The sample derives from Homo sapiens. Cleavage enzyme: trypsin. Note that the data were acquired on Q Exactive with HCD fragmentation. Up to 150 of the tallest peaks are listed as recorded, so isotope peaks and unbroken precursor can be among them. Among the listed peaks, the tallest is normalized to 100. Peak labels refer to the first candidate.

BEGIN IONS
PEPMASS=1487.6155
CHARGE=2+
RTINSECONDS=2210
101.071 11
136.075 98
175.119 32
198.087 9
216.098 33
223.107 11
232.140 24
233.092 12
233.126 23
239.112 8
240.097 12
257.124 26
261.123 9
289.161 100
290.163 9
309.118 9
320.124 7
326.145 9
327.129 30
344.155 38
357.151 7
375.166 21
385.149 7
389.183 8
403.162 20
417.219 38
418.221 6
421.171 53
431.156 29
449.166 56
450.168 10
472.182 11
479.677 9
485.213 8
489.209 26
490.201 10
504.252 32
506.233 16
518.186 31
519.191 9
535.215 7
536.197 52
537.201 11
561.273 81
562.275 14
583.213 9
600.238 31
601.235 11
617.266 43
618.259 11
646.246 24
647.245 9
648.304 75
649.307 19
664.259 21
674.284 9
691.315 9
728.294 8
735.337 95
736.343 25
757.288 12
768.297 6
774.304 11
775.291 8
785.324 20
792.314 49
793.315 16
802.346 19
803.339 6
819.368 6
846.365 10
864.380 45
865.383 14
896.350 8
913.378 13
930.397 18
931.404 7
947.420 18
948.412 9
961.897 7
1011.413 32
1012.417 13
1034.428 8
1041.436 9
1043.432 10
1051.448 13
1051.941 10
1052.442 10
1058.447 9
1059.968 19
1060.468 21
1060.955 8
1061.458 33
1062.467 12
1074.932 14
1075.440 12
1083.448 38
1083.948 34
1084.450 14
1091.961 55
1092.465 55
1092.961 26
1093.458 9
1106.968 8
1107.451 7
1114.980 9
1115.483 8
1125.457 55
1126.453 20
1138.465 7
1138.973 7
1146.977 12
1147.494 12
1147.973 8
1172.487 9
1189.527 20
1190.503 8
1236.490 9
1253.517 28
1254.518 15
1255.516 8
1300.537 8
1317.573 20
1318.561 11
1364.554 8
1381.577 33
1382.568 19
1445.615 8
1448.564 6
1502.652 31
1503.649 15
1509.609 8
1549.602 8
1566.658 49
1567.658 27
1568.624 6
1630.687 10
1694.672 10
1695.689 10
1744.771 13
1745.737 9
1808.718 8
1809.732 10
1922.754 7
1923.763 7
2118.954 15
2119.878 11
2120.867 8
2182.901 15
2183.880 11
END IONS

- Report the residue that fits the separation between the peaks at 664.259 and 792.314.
  Peak-to-peak difference 128.055; matches glutamine (Q), residue mass 128.059.

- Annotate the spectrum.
  175.12 → y1 +R
232.14 → y2 +G
289.16 → y3 +G
417.22 → y4 +Q
504.25 → y5 +S
561.27 → y6 +G
648.30 → y7 +S
735.34 → y8 +S
864.38 → y9 +E
1011.41 → y10 +M(+15.99)
1125.46 → y11 +N
1253.52 → y12 +Q
1381.58 → y13 +Q
1566.66 → y15 +GQ
961.90 → y18^2 +NNQ
1043.43 → y19^2 +Y
2182.90 → y20 +P
1091.96 → y20^2
449.17 → b4
536.20 → b5 +S
664.26 → b6 +Q
792.31 → b7 +Q
846.37 → y9-H2O
947.42 → y10-CH4SO
1061.46 → y11-CH4SO
1107.45 → y11-H2O
1236.49 → y12-NH3
1317.57 → y13-CH4SO
1364.55 → y13-NH3
1502.65 → y15-CH4SO
1059.97 → y20-CH4SO^2
1083.45 → y20-NH3^2
1146.98 → y21-H2O^2
431.16 → b4-H2O
518.19 → b5-H2O
646.25 → b6-H2O
774.30 → b7-H2O
775.29 → b7-NH3
1034.43 → b9-H2O
1448.56 → b13-NH3
421.17 → a4
198.09 → int(SQ-H2O)
216.10 → int(SQ)
233.13 → int(PY-CO)
257.12 → int(QQ)
261.12 → int(PY)
326.15 → int(SQQ-H2O)
344.16 → int(SQQ)
357.15 → int(NNQ)
375.17 → int(PYN)
389.18 → int(QPY)
489.21 → int(PYNN)
617.27 → int(PYNNQ)
674.28 → int(PYNNQG)
101.07 → immonium Q
136.08 → immonium Y
290.16 → y3 iso1
418.22 → y4 iso1
450.17 → b4 iso1
519.19 → b5-H2O iso1
537.20 → b5 iso1
562.28 → y6 iso1
647.25 → b6-H2O iso1
649.31 → y7 iso1
736.34 → y8 iso1
793.32 → b7 iso1
865.38 → y9 iso1
1012.42 → y10 iso1
1060.47 → y20-CH4SO^2 iso1
1062.47 → y11-CH4SO iso1
1083.95 → y20-NH3^2 iso1
1084.45 → y20-NH3^2 iso2
1092.47 → y20^2 iso1
1092.96 → y20^2 iso2
1093.46 → y20^2 iso3
1126.45 → y11 iso1
1254.52 → y12 iso1
1255.52 → y12 iso2
1382.57 → y13 iso1
1503.65 → y15-CH4SO iso1
1567.66 → y15 iso1

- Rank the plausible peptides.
  (-17.03)-QSSYSQQPYNNQGQQQNM(+15.99)ESSGSQGGR (prob. 0.99)

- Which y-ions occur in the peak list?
  y1, y2, y3, y4, y5, y6, y7, y8, y9, y10, y11, y12, y13, y15, y18, y19 and y20.

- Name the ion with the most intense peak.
  m/z 289.161 is assigned as y3, that is, the last 3 residues (GGR), charge 1+.

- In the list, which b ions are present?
  b4, b5, b6 and b7.

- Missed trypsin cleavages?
  The peptide contains none.